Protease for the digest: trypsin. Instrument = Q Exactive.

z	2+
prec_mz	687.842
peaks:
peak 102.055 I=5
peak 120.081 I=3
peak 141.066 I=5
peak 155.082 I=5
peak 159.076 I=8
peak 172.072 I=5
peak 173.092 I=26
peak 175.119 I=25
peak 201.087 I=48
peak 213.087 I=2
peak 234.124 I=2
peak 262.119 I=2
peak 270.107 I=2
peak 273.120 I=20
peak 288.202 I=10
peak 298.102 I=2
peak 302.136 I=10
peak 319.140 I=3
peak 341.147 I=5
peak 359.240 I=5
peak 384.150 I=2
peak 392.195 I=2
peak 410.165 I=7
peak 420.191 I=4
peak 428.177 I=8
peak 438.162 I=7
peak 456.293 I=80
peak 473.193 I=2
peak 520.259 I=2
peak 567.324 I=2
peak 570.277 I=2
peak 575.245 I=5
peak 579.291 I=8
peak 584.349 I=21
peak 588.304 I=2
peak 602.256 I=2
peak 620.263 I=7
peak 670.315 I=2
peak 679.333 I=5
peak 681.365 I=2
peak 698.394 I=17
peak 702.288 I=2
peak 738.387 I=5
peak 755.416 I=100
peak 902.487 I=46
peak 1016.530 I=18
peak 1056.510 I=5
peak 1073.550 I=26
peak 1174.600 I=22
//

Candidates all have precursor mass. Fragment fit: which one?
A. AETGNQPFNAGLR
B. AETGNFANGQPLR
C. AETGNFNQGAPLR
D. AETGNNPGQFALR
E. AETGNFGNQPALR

E, AETGNFGNQPALR.

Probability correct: 99%
Fragment matches: 175.119 y1, 288.202 y2, 359.240 y3, 456.293 y4, 584.349 y5, 698.394 y6, 755.416 y7, 902.487 y8, 1016.530 y9, 1073.550 y10, 1174.600 y11, 201.087 b2, 302.136 b3, 473.193 b5, 620.263 b6, 567.324 y5-NH3, 681.365 y6-NH3, 738.387 y7-NH3, 1056.510 y10-NH3, 579.291 y11-NH3^2, 341.147 b4-H2O, 602.256 b6-H2O, 173.092 a2, 679.333 parent-NH3^2, 141.066 int. TG-H2O, 159.076 int. TG, 172.072 int. GN, 234.124 int. NF-CO, 262.119 int. NF, 273.120 int. TGN, 319.140 int. GNF, 420.191 int. TGNF, 102.055 immonium E, 120.081 immonium F